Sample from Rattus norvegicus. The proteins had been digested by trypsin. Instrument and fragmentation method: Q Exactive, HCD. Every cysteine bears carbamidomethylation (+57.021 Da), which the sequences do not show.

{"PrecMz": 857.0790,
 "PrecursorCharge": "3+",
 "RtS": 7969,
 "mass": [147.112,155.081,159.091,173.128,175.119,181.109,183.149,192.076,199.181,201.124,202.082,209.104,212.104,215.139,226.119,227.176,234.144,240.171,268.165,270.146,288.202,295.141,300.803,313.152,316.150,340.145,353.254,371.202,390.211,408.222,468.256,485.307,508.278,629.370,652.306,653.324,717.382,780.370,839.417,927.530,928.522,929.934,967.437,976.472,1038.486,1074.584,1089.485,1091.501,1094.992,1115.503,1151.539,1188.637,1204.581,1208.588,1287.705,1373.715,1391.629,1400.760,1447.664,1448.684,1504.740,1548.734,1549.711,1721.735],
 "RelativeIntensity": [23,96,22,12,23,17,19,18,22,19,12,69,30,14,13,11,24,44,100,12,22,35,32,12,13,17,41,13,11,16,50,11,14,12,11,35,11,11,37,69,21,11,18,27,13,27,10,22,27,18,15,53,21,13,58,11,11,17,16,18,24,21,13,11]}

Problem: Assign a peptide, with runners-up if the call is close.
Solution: GPLINSEFYTGWLDHWGQPHSK - 0.99

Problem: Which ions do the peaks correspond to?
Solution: y1 at 147.112, b2 at 155.081, immonium W at 159.091, y4-NH3++ at 226.119, y2 at 234.144, a3 at 240.171, b3 at 268.165, y3 at 371.202, y4 at 468.256, y7 at 839.417, y15++ at 929.934, y8 at 976.472, y9 at 1091.501, y18++ at 1094.992, y19++ at 1151.539, y10 at 1204.581, y12 at 1447.664, y13 at 1548.734

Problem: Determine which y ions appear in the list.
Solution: y1, y2, y3, y4, y7, y8, y9, y10, y12, y13, y15, y18 and y19.

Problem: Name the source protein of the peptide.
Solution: Beta-galactosidase (Glb1, A6I3N5), residues 263 to 284.